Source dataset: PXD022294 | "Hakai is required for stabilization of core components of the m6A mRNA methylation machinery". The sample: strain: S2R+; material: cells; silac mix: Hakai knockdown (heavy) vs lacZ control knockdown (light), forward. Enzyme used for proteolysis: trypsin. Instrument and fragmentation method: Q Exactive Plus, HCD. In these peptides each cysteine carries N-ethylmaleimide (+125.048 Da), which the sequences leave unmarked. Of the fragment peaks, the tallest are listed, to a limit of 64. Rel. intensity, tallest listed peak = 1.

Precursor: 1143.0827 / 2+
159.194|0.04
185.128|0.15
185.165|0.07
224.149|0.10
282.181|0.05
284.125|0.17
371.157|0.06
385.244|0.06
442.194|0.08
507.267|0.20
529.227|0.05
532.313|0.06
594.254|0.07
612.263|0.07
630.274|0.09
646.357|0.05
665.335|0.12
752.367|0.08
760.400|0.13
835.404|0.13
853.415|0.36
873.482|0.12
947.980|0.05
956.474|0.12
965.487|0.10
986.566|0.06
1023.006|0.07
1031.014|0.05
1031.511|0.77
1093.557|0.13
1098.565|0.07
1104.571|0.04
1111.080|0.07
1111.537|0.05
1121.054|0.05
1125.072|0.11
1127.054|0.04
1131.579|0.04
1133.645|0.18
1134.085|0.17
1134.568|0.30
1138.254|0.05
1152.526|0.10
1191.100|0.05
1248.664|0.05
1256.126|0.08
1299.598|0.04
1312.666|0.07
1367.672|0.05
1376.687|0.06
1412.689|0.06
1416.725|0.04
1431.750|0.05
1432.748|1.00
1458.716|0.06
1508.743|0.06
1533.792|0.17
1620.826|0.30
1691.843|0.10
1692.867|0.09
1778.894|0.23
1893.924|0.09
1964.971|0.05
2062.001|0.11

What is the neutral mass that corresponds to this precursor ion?
First m/z − 1.00728, then × 2: 2284.151 Da.

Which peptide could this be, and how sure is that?
SK[Label:13C(6)15N(2)]PADSASTPSDFLLNNFTVR[Label:13C(6)15N(4)] (99%)

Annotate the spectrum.
185.128 → y1
385.244 → y3
532.313 → y4
646.357 → y5
760.400 → y6
873.482 → y7
986.566 → y8
1133.645 → y9
1248.664 → y10
1432.748 → y12
1533.792 → y13
1620.826 → y14
1778.894 → y16
1893.924 → y17
1964.971 → y18
2062.001 → y19
1031.511 → y19 2+
224.149 → b2
507.267 → b5
665.335 → b7
752.367 → b8
853.415 → b9
1152.526 → b12
1299.598 → b13
1412.689 → b14
1023.006 → y19-NH3 2+
835.404 → b9-H2O
1508.743 → b15-NH3
1134.085 → prec-H2O 2+
1134.568 → prec-NH3 2+
284.125 → PAD internal
371.157 → PADS internal
442.194 → PADSA internal
529.227 → PADSAS internal

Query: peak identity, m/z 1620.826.
The ion y14 gives the peak at m/z 1620.826; it corresponds to the last 14 residues (STPSDFLLNNFTVR), charge 1+.